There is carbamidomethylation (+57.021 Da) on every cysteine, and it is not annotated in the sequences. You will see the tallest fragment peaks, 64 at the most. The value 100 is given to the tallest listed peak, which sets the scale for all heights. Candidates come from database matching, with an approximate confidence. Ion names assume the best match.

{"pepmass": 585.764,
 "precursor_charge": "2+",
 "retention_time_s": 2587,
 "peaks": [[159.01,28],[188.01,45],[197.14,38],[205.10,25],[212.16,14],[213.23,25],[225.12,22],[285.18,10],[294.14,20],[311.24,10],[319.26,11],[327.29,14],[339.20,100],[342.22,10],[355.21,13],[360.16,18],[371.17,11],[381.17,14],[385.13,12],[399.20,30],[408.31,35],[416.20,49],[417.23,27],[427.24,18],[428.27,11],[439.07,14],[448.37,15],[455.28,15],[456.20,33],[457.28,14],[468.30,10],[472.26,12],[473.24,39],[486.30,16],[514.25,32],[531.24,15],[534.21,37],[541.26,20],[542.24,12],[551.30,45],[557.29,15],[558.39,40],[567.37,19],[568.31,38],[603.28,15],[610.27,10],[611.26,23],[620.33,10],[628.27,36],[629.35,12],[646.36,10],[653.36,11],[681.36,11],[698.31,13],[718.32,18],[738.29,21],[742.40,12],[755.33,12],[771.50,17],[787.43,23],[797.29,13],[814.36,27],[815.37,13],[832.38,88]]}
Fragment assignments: {"159.01": "imm. W", "197.14": "a2", "205.10": "y1", "225.12": "b2", "311.24": "a3", "319.26": "y2", "339.20": "b3", "399.20": "y3-NH3", "416.20": "y3", "456.20": "y4-NH3", "473.24": "y4", "534.21": "b5-NH3", "551.30": "b5", "603.28": "y5-NH3", "620.33": "y5", "698.31": "b6", "718.32": "y6-NH3", "738.29": "b7-NH3", "755.33": "b7", "814.36": "y7-H2O", "832.38": "y7"}
Putative peptide: [Gln->pyro-Glu]-QLNPDFGPNW
Match probability: 99%
Mods: cyclisation to pyroglutamate on the N-terminus | Elemental formula: C55H71N13O16 | Theoretical neutral mass: 1169.5142 Da | Share of listed intensity explained: 46% | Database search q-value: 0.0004 | Precursor neutral mass: 1169.513 Da

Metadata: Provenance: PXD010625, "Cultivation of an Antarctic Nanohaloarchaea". The sample: run type: fraction series; organism: Candidatus Nanohaloarchaeum antarcticus with Halorubrum lacusprofundi (enrichment co-culture); material: cells (whole cell protein extract); extract: SDS-PAGE gel slice, in-gel trypsin digest; fraction: gel slice below 52 kDa. The proteins were cleaved with trypsin. Mass spectrometer: Orbitrap Fusion Lumos. Fragment m/z values are accurate only to about 0.5.